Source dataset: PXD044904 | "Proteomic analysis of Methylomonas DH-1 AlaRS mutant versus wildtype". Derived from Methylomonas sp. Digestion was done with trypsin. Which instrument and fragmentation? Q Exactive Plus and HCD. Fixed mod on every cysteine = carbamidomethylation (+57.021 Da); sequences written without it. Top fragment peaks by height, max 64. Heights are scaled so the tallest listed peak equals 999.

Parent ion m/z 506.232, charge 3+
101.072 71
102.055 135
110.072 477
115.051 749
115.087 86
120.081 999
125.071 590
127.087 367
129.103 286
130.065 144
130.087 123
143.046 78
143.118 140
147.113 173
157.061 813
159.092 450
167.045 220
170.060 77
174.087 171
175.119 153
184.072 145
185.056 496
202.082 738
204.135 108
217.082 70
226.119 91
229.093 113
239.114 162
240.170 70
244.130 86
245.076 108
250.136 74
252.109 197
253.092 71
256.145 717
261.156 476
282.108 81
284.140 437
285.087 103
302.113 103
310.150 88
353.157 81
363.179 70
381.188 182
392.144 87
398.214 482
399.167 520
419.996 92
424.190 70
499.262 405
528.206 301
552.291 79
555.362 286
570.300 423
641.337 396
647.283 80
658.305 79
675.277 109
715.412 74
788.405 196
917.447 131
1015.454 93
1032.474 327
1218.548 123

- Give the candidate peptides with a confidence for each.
  1. SNPWDEFAATHNK [99%]

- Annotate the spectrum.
  102.06 [immonium E], 110.07 [immonium H], 120.08 [immonium F], 129.10 [y1-H2O], 130.09 [y1-NH3], 147.11 [y1], 159.09 [immonium W], 174.09 [a2], 184.07 [b2-H2O], 185.06 [b2-NH3], 202.08 [b2], 217.08 [int DE-CO], 239.11 [int TH], 244.13 [y2-NH3], 245.08 [int DE], 250.14 [y4++], 252.11 [int HN], 256.15 [int PW-CO], 261.16 [y2], 282.11 [b3-NH3], 284.14 [int PW], 302.11 [int WD], 310.15 [int ATH], 353.16 [int THN], 381.19 [y3-NH3], 392.14 [int DEF], 398.21 [y3], 399.17 [int PWD], 499.26 [y4], 528.21 [int PWDE], 552.29 [y5-H2O], 570.30 [y5], 641.34 [y6], 658.31 [y11++], 675.28 [int PWDEF], 788.41 [y7], 917.45 [y8], 1015.45 [y9-NH3], 1032.47 [y9], 1218.55 [y10]

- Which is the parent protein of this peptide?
  30S ribosomal protein S1 (rpsA, A0A177MB52, Methylomonas methanica), residues 351 to 363 (other genes whose proteins hold it: 2).

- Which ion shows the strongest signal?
  The m/z 120.081 peak is immonium F, meaning the immonium ion of phenylalanine.

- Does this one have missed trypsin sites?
  There are none.

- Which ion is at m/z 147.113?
  Ion y1 is the peak at m/z 147.113: the last residue (K), charge 1+.